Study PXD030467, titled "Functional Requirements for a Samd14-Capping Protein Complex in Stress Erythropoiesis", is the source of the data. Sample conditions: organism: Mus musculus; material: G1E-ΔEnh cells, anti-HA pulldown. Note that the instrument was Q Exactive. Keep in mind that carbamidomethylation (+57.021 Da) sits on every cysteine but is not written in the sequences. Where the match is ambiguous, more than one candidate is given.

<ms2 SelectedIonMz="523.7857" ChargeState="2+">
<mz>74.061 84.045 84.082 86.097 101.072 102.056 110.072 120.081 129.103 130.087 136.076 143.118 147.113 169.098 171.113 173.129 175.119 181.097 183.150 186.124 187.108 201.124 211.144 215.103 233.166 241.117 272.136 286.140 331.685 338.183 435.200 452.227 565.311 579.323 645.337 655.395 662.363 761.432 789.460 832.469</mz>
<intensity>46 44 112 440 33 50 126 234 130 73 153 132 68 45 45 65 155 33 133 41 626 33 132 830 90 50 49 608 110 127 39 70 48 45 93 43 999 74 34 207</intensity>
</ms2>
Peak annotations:
175.119	y1 +R
452.227	y3 +YN
565.311	y4 +L
662.363	y5 +P
331.685	y5 2+
761.432	y6 +V
832.469	y7 +A
215.103	b2 +N[+0.9840]V
286.140	b3 +A
272.136	y2-NH3
435.200	y3-NH3
645.337	y5-NH3
187.108	a2
143.118	internal VA-CO
171.113	internal VA
183.150	internal PL-CO
211.144	internal PL
86.097	L/I immonium
136.076	Y immonium
Call: N[+0.9840]VAVPLYNR (confidence 99%)
Modifications: deamidation on N1 | Calculated monoisotopic mass: 1045.5556 Da | Precursor error: +1.1 ppm | Precursor neutral mass: 1045.557 Da | Order not fixed by the main ion series: N1-V2, Y7-N8